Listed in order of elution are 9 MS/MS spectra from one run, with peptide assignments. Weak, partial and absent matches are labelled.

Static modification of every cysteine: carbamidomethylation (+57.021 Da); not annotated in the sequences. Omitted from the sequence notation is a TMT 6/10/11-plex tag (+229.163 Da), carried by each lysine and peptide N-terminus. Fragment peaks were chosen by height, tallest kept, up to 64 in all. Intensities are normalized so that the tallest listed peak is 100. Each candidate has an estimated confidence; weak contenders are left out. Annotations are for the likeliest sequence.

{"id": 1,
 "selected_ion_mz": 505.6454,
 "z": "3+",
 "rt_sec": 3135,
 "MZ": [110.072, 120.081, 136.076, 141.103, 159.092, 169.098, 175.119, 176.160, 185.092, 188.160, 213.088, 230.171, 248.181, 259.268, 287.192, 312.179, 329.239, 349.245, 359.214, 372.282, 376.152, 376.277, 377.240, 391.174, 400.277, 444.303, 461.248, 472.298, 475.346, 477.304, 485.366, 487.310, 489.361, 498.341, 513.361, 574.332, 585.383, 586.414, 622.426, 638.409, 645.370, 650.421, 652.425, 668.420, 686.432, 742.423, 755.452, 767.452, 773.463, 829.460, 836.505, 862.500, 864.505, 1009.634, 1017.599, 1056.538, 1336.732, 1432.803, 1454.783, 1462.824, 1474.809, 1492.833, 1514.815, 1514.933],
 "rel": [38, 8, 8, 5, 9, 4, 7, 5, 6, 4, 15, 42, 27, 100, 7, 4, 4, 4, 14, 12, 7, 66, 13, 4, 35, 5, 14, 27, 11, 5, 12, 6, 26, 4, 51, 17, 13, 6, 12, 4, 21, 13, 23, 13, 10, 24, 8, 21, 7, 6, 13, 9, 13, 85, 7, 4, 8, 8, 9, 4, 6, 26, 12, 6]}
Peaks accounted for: 376.277 [y1 +K]; 489.361 [y2 +I]; 652.425 [y3 +Y]; 767.452 [y4 +D]; 864.505 [y5 +P]; 287.192 [b1 +G]; 400.277 [b2 +L]; 513.361 [b3 +L]; 650.421 [b4 +H]; 862.500 [b6 +PD]; 372.282 [a2]; 485.366 [a3]; 622.426 [a4]; 376.152 [int. PDY]; 110.072 [imm. H]; 136.076 [imm. Y]; 230.171 [cleaved tag]
Best match: GLLHPDYIK as its M+1 isotope
How sure: confident
Formula: C66[13C]8H118N14[15N]2O17
Calculated monoisotopic mass: 1512.9070 Da
Matched intensity: 39%
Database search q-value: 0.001

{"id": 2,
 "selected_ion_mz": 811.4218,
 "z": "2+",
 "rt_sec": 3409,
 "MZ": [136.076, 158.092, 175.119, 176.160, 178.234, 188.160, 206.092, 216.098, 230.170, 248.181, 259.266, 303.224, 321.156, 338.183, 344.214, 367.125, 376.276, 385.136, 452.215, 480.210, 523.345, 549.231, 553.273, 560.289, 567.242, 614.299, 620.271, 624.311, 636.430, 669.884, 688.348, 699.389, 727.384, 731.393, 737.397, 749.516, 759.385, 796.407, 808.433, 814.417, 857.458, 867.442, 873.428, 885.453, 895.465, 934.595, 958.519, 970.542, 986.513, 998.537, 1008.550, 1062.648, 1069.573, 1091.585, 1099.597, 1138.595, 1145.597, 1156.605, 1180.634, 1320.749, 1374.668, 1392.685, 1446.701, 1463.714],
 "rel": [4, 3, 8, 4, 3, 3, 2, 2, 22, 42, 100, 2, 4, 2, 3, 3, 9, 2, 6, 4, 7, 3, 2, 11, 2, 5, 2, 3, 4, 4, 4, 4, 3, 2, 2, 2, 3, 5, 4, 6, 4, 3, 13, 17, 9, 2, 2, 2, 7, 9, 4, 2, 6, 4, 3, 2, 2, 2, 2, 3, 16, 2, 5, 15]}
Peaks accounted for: 175.119 [y1 +R]; 338.183 [y2 +Y]; 553.273 [y4 +SQ]; 624.311 [y5 +A]; 737.397 [y6 +I]; 808.433 [y7 +A]; 895.465 [y8 +S]; 1008.550 [y9 +L]; 614.299 [b4]; 727.384 [b5 +L]; 814.417 [b6 +S]; 885.453 [b7 +A]; 998.537 [b8 +I]; 1069.573 [b9 +A]; 1156.605 [b10 +S]; 158.092 [y1-NH3]; 321.156 [y2-NH3]; 1091.585 [y10-H2O]; 796.407 [b6-H2O]; 867.442 [b7-H2O]; 1138.595 [b10-H2O]; 699.389 [a5]; 857.458 [a7]; 970.542 [a8]; 136.076 [imm. Y]; 230.170 [cleaved tag]
Best match: Q(-nh3)GDTLSAIASQYR
How sure: likely

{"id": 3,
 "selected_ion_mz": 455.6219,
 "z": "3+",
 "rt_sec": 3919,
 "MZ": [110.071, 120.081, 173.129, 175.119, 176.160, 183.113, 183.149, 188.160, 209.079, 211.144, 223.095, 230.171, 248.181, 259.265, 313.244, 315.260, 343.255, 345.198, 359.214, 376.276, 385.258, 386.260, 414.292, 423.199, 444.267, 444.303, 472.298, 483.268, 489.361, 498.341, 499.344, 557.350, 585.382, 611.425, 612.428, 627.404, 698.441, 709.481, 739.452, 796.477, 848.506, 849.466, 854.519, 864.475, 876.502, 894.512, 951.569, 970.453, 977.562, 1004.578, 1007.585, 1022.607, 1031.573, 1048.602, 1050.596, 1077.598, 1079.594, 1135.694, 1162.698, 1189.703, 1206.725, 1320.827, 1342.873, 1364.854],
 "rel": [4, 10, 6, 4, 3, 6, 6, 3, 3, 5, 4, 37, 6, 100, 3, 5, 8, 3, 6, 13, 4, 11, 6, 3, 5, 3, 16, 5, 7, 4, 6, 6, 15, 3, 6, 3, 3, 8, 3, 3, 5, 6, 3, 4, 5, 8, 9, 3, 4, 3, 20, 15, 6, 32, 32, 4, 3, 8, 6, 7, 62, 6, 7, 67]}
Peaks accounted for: 376.276 [y1 +K]; 489.361 [y2 +L]; 854.519 [y5 +TIE(na)]; 951.569 [y6 +P]; 1022.607 [y7 +A]; 343.255 [b1 +I]; 414.292 [b2 +A]; 876.502 [b6]; 315.260 [a1]; 848.506 [a6]; 1364.854 [prec]; 230.171 [cleaved tag]
Best match: IAPTIELK, carrying a sodium ion in place of a proton (+21.982 Da) at an undetermined site
How sure: unlikely
Other possibilities: IAYALDLK - unlikely
More than one sequence is compatible with the scan.

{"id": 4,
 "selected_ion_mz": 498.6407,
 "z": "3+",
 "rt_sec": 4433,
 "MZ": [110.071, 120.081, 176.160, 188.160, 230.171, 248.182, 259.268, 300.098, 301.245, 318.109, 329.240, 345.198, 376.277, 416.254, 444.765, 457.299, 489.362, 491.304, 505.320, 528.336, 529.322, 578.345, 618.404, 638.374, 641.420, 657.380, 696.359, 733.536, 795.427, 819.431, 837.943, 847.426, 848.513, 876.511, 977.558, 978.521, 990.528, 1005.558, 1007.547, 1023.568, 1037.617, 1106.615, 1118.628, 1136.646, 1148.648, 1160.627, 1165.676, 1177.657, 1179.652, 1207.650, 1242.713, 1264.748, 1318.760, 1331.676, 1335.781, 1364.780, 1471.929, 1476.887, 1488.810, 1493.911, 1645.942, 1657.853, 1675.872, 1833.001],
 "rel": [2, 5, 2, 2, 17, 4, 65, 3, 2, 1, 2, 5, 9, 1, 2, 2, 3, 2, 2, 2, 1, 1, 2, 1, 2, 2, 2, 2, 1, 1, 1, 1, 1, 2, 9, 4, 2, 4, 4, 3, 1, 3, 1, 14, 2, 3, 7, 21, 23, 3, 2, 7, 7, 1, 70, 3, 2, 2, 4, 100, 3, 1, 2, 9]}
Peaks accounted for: no assignments
Best match: not identified

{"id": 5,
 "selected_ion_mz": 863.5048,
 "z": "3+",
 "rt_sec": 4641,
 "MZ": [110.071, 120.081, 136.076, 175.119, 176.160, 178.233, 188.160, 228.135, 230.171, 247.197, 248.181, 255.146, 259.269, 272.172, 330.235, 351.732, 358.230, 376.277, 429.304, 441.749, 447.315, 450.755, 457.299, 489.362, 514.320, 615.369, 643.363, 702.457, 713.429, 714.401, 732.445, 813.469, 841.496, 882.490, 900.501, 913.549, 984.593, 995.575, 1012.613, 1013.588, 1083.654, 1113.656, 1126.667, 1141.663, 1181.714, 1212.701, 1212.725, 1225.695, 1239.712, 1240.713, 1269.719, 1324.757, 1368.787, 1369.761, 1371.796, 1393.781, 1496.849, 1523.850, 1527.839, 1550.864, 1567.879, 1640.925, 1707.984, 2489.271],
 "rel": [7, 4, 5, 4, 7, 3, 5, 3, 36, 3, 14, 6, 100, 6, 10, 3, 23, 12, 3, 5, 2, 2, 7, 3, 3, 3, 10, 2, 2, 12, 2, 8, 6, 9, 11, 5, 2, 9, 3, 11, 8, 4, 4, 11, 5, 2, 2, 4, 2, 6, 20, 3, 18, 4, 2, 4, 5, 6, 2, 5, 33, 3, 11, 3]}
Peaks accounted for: 376.277 [y1 +K]; 489.362 [y2 +I]; 732.445 [y4 +NE]; 702.457 [b2 +KD]; 351.732 [b2^2]; 1239.712 [b6]; 120.081 [imm. F]; 136.076 [imm. Y]; 230.171 [cleaved tag]; 1240.713 [b6 isotope]
Best match: KDFYQVETGITLNEIK as its M+3 isotope
How sure: possible

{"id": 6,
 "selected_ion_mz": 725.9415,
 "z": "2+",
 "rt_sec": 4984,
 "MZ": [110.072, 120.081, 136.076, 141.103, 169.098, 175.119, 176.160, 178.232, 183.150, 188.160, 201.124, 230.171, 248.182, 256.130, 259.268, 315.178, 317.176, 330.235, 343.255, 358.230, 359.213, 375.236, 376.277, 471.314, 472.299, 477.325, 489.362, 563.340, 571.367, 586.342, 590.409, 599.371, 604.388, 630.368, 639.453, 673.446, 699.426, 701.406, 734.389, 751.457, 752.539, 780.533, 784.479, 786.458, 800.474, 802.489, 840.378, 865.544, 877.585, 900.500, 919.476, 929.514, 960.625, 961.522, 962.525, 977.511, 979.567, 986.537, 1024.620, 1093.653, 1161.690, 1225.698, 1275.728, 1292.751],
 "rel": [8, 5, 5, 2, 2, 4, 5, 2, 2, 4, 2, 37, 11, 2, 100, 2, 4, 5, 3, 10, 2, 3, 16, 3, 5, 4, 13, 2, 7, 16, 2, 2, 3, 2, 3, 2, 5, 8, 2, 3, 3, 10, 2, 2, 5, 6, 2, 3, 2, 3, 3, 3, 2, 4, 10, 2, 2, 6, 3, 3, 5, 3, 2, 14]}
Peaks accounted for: 376.277 [y1 +K]; 489.362 [y2 +I]; 604.388 [y3 +D]; 751.457 [y4 +F]; 979.567 [y6 +DI]; 358.230 [b1 +Q]; 471.314 [b2 +I]; 586.342 [b3 +D]; 699.426 [b4 +I]; 961.522 [b6 +FD]; 330.235 [a1]; 120.081 [imm. F]; 230.171 [cleaved tag]; 962.525 [b6 isotope]
Best match: QIDIFDIK as its M+1 isotope
How sure: confident
Formula: C62[13C]8H114N12[15N]2O18
Calculated monoisotopic mass: 1448.8645 Da
Matched intensity: 32%
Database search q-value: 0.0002

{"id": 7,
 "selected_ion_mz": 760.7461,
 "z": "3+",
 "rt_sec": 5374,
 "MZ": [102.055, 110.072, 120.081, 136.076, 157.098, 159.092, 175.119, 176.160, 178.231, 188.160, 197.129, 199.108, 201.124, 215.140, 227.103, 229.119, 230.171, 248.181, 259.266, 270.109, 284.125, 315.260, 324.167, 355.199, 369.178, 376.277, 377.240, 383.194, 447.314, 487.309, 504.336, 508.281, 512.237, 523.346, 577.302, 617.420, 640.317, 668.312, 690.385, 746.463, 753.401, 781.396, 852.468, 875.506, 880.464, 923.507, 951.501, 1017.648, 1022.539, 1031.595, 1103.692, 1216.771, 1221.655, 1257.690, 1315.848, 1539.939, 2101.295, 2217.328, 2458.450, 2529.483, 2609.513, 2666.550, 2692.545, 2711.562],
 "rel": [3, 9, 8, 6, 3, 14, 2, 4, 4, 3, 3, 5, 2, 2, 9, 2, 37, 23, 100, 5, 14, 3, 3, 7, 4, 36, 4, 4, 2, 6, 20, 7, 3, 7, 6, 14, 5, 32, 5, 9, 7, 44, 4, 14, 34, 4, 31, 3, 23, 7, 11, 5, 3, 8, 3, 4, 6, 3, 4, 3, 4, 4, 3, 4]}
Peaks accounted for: 376.277 [y1 +K]; 504.336 [y2 +Q]; 617.420 [y3 +L]; 746.463 [y4 +E]; 875.506 [y5 +E]; 1031.595 [y7 +GV]; 1257.690 [y9 +PE]; 377.240 [b1 +F]; 508.281 [b2 +M]; 668.312 [b3 +C]; 781.396 [b4 +L]; 880.464 [b5 +V]; 951.501 [b6 +A]; 1022.539 [b7 +A]; 487.309 [y2-NH3]; 640.317 [a3]; 753.401 [a4]; 852.468 [a5]; 923.507 [a6]; 157.098 [int. GV]; 199.108 [int. PE-CO]; 201.124 [int. VE-CO]; 227.103 [int. PE]; 229.119 [int. VE]; 284.125 [int. PEG]; 369.178 [int. AAPE]; 383.194 [int. PEGV]; 512.237 [int. PEGVE]; 102.055 [imm. E]; 120.081 [imm. F]; 230.171 [cleaved tag]
Best match: FMCLVAAPEGVEELQK as its M+1 isotope
How sure: confident
Formula: C96[13C]8H169N21[15N]2O29S2
Calculated monoisotopic mass: 2278.2107 Da
Matched intensity: 60%
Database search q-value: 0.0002

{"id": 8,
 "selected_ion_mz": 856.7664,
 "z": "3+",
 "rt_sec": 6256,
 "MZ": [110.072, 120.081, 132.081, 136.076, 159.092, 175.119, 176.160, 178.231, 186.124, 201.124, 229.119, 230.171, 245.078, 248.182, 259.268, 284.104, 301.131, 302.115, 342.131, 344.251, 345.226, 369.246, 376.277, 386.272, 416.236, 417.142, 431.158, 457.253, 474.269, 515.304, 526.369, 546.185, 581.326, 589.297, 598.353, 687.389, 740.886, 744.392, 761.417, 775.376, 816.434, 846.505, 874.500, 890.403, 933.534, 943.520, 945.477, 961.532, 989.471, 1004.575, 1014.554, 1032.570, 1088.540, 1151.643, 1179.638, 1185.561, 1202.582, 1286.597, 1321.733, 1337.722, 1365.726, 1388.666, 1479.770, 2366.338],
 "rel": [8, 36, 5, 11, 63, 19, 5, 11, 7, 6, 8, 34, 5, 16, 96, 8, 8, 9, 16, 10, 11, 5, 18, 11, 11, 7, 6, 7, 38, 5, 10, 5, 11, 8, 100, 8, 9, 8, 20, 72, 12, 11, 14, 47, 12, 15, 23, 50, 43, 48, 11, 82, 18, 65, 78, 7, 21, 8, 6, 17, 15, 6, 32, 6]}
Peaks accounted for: 175.119 [y1 +R]; 345.226 [y3 +VA]; 474.269 [y4 +E]; 589.297 [y5 +D]; 775.376 [y6 +W]; 890.403 [y7 +N(deam)]; 989.471 [y8 +V]; 1088.540 [y9 +V]; 1202.582 [y10 +N]; 1388.666 [y11 +W]; 386.272 [b1 +R]; 598.353 [b3 +PD]; 761.417 [b4 +Y]; 874.500 [b5 +I]; 961.532 [b6 +S]; 1032.570 [b7 +A]; 1179.638 [b8 +F]; 1365.726 [b9 +W]; 1479.770 [b10 +N]; 1185.561 [y10-NH3]; 581.326 [b3-NH3]; 744.392 [b4-NH3]; 943.520 [b6-H2O]; 1014.554 [b7-H2O]; 846.505 [a5]; 933.534 [a6]; 1004.575 [a7]; 1151.643 [a8]; 1337.722 [a9]; 201.124 [int. IS]; 229.119 [int. EV]; 245.078 [int. DE]; 301.131 [int. WN]; 302.115 [int. N(deam)W]; 417.142 [int. N(deam)WD]; 431.158 [int. WDE]; 546.185 [int. N(deam)WDE]; 120.081 [imm. F]; 136.076 [imm. Y]; 159.092 [imm. W]; 230.171 [cleaved tag]
Best match: RPDYISAFWNVVN(deam)WDEVAR as its M+1 isotope
How sure: probable
Formula: C116[13C]4H172N29[15N]O33
Calculated monoisotopic mass: 2566.2808 Da
Matched intensity: 78%

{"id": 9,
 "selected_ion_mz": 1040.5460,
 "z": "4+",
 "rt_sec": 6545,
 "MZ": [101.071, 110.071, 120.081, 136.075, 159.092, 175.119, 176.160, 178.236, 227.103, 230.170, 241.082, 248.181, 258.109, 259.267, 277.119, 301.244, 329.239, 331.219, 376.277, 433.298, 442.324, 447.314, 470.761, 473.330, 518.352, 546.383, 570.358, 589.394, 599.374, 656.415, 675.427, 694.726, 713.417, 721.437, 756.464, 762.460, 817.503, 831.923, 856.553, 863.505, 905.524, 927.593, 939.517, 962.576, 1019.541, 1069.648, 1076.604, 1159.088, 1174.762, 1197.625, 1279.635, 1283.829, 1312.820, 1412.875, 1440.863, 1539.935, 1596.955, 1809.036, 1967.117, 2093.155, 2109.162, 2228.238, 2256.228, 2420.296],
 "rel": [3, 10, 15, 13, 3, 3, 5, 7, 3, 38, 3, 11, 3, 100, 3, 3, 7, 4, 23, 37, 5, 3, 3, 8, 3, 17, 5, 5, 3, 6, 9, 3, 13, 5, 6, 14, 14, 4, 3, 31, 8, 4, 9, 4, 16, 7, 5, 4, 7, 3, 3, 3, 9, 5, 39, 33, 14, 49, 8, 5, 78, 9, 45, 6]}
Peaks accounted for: 376.277 [y1 +K]; 433.298 [y2 +G]; 546.383 [y3 +I]; 675.427 [y4 +E]; 762.460 [y5 +S]; 863.505 [y6 +T]; 962.576 [y7 +V]; 329.239 [b1 +V]; 442.324 [b2 +I]; 589.394 [b3 +F]; 817.503 [b5 +LD]; 1174.762 [b6 +K]; 656.415 [b7^2 +H]; 1440.863 [b8 +E]; 1539.935 [b9 +V]; 1596.955 [b10 +G]; 1809.036 [b12 +PD]; 2109.162 [b14 +WN]; 2256.228 [b15 +F]; 301.244 [a1]; 1412.875 [a8]; 2228.238 [a15]; 258.109 [int. QE]; 277.119 [int. EF]; 101.071 [imm. Q]; 110.071 [imm. H]; 120.081 [imm. F]; 136.075 [imm. Y]; 159.092 [imm. W]; 230.170 [cleaved tag]
Best match: VIFLDKHEVGPDWNFYQEEFENVTSEIGK as its M+2 isotope
How sure: probable
Formula: C184[13C]12H289N40[15N]3O56
Calculated monoisotopic mass: 4156.1402 Da
Matched intensity: 65%
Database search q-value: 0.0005

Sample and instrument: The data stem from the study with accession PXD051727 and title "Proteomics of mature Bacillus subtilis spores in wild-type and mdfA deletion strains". In terms of species, the sample is from Bacillus subtilis PY79. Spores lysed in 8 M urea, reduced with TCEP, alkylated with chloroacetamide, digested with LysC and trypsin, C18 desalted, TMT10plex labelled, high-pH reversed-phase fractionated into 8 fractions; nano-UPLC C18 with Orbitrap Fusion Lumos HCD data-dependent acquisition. Sample conditions: strain: PY79; material: mature spores; extract: high pH reversed-phase peptide fraction; fraction: 5. The protease used was trypsin.